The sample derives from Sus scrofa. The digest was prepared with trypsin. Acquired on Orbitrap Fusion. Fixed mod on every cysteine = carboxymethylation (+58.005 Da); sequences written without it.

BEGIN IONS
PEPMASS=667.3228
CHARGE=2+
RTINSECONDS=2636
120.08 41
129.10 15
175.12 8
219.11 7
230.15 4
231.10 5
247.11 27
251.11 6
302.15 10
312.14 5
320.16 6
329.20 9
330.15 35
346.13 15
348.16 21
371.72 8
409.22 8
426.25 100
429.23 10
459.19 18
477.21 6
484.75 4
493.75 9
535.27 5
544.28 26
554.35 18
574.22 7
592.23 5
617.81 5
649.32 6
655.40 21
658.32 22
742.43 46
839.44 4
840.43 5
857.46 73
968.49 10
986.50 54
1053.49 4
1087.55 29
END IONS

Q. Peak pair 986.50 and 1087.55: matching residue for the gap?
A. The residue matching the gap of 101.05 is threonine (T), residue mass 101.05.

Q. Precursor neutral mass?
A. Mass (neutral) 1332.631 Da, computed as (m/z − 1.00728) × 2.

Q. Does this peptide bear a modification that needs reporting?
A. Yes, formylation on the N-terminus.

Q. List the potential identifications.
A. (fo)-AFTEDSTKPGPR (90%)

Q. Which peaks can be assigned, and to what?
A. 120.08 -> immonium F, 175.12 -> y1, 219.11 -> a2, 230.15 -> int TK, 231.10 -> int TE, 247.11 -> b2, 320.16 -> a3, 329.20 -> y3, 330.15 -> b3-18, 346.13 -> int TED, 348.16 -> b3, 371.72 -> y7^2+, 409.22 -> y4-17, 426.25 -> y4, 429.23 -> y8^2+, 459.19 -> b4-18, 477.21 -> b4, 484.75 -> y9-18^2+, 493.75 -> y9^2+, 535.27 -> y10-18^2+, 544.28 -> y10^2+, 554.35 -> y5, 574.22 -> b5-18, 592.23 -> b5, 617.81 -> y11^2+, 655.40 -> y6, 658.32 -> precursor-18^2+, 742.43 -> y7, 839.44 -> y8-18, 840.43 -> y8-17, 857.46 -> y8, 968.49 -> y9-18, 986.50 -> y9, 1087.55 -> y10

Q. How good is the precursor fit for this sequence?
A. The m/z calculates to 667.3228, so the error is 0.0 ppm.

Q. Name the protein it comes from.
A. Olfactomedin-like domain-containing protein (A0A8D0P0F8), residues 194 to 205 (not unique: other genes encoding it, 15).